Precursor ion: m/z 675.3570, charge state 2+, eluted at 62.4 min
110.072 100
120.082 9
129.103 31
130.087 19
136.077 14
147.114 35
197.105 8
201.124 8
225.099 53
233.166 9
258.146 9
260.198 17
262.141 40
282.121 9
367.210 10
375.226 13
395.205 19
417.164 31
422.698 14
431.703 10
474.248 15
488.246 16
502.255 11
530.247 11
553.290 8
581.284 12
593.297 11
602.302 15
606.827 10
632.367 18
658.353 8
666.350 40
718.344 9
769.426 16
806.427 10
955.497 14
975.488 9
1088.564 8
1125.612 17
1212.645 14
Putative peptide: HSGLWHSGLIDK
Posterior probability: 99%
Other contenders: none close
Modified residues: none
Formula: C61H92N18O17
Calculated monoisotopic mass: 1348.6888 Da
Bonds covered: 10 of 11
Species: Homo sapiens
Measured neutral mass: 1348.699 Da
Stretches of unproven order: S7-G8
Labelled peaks:
| m/z | ion |
|---|---|
| 110.072 | immonium H |
| 225.099 | b(2)+ |
| 666.350 | precursor-H2O++ |
| 262.141 | y(2)+ |
| 147.114 | y(1)+ |
| 129.103 | y(1)-H2O+ |
| 130.087 | y(1)-NH3+ |
| 395.205 | b(4)+ |
| 632.367 | y(6)+ |
| 1125.612 | y(10)+ |
| 769.426 | y(7)+ |
| 488.246 | b(9)++ |
| 602.302 | b(11)++ |
| 1212.645 | y(11)+ |
| 422.698 | b(8)-H2O++ |
| 955.497 | y(8)+ |
| 375.226 | y(3)+ |
| 581.284 | b(5)+ |
| 593.297 | b(11)-H2O++ |
| 431.703 | b(8)++ |
| 606.827 | y(11)++ |
| 367.210 | a(4)+ |
| 718.344 | b(6)+ |
| 258.146 | internal SGL |
| 975.488 | b(9)+ |
| 282.121 | b(3)+ |
| 1088.564 | b(10)+ |
| 197.105 | a(2)+ |
| 553.290 | a(5)+ |

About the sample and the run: The sample was obtained from Homo sapiens. Digestion of the proteins employed trypsin. These are HCD spectra.